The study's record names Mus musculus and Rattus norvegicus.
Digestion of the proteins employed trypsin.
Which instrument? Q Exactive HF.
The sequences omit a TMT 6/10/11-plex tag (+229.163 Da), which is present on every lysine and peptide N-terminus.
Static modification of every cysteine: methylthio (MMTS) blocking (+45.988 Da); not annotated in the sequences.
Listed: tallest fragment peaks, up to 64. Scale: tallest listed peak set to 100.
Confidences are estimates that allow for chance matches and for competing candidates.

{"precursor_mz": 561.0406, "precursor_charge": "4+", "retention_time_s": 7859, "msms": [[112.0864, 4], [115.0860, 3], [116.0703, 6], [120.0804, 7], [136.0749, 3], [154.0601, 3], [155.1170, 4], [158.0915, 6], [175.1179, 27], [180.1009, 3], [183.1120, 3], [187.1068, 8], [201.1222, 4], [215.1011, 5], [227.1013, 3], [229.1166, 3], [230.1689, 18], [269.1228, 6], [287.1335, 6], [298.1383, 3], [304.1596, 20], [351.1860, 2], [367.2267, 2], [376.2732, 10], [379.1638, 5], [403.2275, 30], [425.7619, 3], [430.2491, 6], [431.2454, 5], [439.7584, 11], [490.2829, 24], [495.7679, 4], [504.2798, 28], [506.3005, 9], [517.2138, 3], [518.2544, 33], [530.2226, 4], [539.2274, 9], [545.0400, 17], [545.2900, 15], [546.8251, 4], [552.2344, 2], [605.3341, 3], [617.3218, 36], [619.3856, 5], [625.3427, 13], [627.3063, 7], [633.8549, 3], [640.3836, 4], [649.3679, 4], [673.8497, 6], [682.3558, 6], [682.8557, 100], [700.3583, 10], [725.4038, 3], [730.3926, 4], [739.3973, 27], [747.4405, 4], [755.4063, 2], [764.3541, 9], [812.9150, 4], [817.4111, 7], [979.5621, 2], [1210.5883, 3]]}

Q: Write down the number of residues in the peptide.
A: 16 amino acid residues.

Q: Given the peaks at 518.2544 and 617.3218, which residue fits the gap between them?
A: The residue mass of valine (V) is 99.0684, which matches the gap of 99.0674.

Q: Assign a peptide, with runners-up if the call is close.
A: HRLQNEIEDLM(+15.99)VDVER
Probability correct: 99%

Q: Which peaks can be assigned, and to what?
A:
112.0864	immonium R-NH3
158.0915	y1-NH3
175.1179	y1
187.1068	int. VD-CO
201.1222	int. DL-CO
215.1011	int. VD
229.1166	int. DL
230.1689	intact tag
287.1335	y2-NH3
304.1596	y2
367.2267	b1
403.2275	y3
431.2454	b5-NH3++
439.7584	b5++
495.7679	b6-NH3++
504.2798	b6++
506.3005	b2-NH3
518.2544	y4
545.0400	p-CH4SO++++
545.2900	p-CH4SO++++ M+1
617.3218	y5
619.3856	b3-NH3
625.3427	b8++
673.8497	b9-H2O++
682.8557	b9++
700.3583	y6-CH4SO
730.3926	b10-H2O++
739.3973	b10++
747.4405	b4-NH3
764.3541	y6
812.9150	b11++

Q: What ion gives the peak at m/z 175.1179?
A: m/z 175.1179 = y1; the last residue (R), charge 1+.

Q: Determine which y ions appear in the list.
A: y1, y2, y3, y4, y5 and y6.

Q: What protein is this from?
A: Myosin-6 (Myh6, Q02566, Mus musculus), residues 1421 to 1436 (not unique: other genes encoding it, 5).

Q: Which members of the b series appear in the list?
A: b1, b5, b6, b8, b9, b10 and b11.